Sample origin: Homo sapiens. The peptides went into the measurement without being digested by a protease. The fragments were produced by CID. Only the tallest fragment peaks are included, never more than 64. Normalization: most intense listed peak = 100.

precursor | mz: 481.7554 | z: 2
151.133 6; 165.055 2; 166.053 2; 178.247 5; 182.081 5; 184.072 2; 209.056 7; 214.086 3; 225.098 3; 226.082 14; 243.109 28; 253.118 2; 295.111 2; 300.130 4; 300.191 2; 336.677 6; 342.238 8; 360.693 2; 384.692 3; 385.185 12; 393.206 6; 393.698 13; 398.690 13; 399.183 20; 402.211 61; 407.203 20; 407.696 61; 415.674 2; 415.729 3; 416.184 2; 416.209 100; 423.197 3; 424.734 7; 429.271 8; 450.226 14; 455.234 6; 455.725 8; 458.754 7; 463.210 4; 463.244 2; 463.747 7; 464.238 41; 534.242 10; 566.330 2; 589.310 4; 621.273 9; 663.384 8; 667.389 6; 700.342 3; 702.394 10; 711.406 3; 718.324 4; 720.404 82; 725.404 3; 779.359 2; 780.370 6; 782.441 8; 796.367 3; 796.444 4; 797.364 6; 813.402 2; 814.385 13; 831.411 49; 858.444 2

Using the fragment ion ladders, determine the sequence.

Precursor m/z 481.7554 at 2+ works out to 961.496 Da neutral mass.

y ladder as read from the C-terminus, with water plus a proton (19.018) as the base:
y 342.238: +323.220 = residues not identified by this step
y 429.271: +87.033 = S
y 566.330: +137.059 = H
y 663.384: +97.054 = P
y 720.404: +57.020 = G
Whole peptide (MH+) minus the last y ion: 242.10 = a mass that would fit N + Q

From the N-terminus, the b series, with one proton (1.007) as its origin:
b2 243.109: +242.102 = a mass that would fit N + Q
b3 300.130: +57.021 = G
b5 534.242: +234.112 = a mass that would fit A + Y, or F + S, or H + P
b6 621.273: +87.031 = S
b7 718.324: +97.051 = P
b8 831.411: +113.087 = L/I
MH+ minus water minus the last b ion: 113.08 = L/I

Result: [242.102]GPHSPLL, incomplete where a mass is shown. L stands for leucine or isoleucine, which have the same mass.

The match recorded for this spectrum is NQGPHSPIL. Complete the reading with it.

242.102: NQ, 242.102 by calculation
The peptide's calculated mass is 961.498 Da.

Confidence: confident, 99%
Peak annotations: 416.209 = b8++, 720.404 = y7+, 407.696 = b8-NH3++, 831.411 = b8+, 243.109 = b2+, 407.203 = b8-H2O++, 226.082 = b2-NH3+, 814.385 = b8-NH3+, 702.394 = y7-H2O+, 534.242 = b5+, 621.273 = b6+, 663.384 = y6+, 429.271 = y4+, 342.238 = y3+, 424.734 = y8++, 300.130 = b3+, 718.324 = b7+, 415.729 = y8-H2O++, 225.098 = b2-H2O+, 566.330 = y5+, 813.402 = b8-H2O+